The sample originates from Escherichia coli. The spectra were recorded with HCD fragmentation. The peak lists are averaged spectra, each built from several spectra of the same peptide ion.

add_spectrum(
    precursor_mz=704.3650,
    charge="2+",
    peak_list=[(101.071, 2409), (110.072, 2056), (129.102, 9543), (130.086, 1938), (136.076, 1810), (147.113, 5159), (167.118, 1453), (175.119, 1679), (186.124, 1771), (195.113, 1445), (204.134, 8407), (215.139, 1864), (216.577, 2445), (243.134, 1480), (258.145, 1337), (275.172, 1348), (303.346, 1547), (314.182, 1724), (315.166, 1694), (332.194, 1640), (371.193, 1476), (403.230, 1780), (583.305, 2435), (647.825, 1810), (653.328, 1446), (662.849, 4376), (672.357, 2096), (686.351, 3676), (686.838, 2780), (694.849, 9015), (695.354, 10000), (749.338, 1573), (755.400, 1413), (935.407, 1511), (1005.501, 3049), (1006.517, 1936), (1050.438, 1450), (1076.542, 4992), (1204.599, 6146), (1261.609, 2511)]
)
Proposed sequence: IEQIRDSYAQGK
P(correct): 99%
Formula: C60H98N18O21; Calculated monoisotopic mass: 1406.7154 Da; Residues whose order the peaks leave open: I4-D6, S7-Y8
Identified fragments:
147.113  y1
204.134  y2
332.194  y3
403.230  y4
653.328  y6
583.305  y10^2
647.825  y11^2
243.134  b2
371.193  b3
755.400  b6
1005.501  b8
1076.542  b9
1204.599  b10
1261.609  b11
129.102  y1-H2O
130.086  y1-NH3
186.124  y2-H2O
314.182  y3-H2O
315.166  y3-NH3
215.139  a2
695.354  precursor-H2O^2
101.071  Imm-Q
136.076  Imm-Y
1006.517  b8 iso1